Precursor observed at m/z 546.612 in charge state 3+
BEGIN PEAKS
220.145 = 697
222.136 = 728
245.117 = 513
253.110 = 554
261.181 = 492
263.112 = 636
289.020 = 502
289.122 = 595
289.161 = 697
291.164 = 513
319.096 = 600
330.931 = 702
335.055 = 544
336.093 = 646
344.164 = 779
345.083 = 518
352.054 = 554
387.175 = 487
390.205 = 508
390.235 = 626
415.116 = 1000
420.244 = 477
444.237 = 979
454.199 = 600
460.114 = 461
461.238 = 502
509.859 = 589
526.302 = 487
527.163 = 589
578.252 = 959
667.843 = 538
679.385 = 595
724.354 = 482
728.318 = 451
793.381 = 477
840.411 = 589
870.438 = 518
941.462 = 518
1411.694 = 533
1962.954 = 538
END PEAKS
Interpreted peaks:
y4: 390.235
y8: 870.438
y3: 291.164
Best match: DALNLGPSFADFVSGK (prob. 0.60); alternatively anything else (prob. 0.40)

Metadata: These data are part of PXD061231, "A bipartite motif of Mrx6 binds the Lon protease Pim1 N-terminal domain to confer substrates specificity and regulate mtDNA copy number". Biological source: Saccharomyces cerevisiae. Digestion enzyme: trypsin. Analysis was carried out on impact II. Fragment m/z values are singly charged equivalents where a charge could be assigned, and as recorded otherwise.